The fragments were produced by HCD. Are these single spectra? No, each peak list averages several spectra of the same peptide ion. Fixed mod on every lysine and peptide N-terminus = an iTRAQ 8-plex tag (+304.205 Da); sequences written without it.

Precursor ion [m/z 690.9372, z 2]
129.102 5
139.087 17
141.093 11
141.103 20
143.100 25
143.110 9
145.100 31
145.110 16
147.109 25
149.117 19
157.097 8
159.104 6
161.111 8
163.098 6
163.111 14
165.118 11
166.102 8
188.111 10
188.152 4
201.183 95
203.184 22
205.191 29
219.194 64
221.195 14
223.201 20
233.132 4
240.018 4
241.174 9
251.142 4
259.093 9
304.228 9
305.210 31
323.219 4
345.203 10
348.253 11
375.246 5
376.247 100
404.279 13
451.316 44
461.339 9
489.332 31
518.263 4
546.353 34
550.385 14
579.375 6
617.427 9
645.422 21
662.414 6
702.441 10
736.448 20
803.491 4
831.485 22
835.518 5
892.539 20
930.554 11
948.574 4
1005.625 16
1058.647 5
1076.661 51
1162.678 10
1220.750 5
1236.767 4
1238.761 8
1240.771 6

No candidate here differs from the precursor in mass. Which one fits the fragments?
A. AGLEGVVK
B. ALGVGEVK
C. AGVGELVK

B = ALGVGEVK.

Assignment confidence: 0.99
Peak labels:
- 451.316: y1 +K
- 550.385: y2 +V
- 736.448: y4 +GE
- 835.518: y5 +V
- 892.539: y6 +G
- 1005.625: y7 +L
- 376.247: b1 +A
- 489.332: b2 +L
- 546.353: b3 +G
- 645.422: b4 +V
- 702.441: b5 +G
- 831.485: b6 +E
- 930.554: b7 +V
- 348.253: a1
- 461.339: a2
- 617.427: a4
- 803.491: a6
- 305.210: intact tag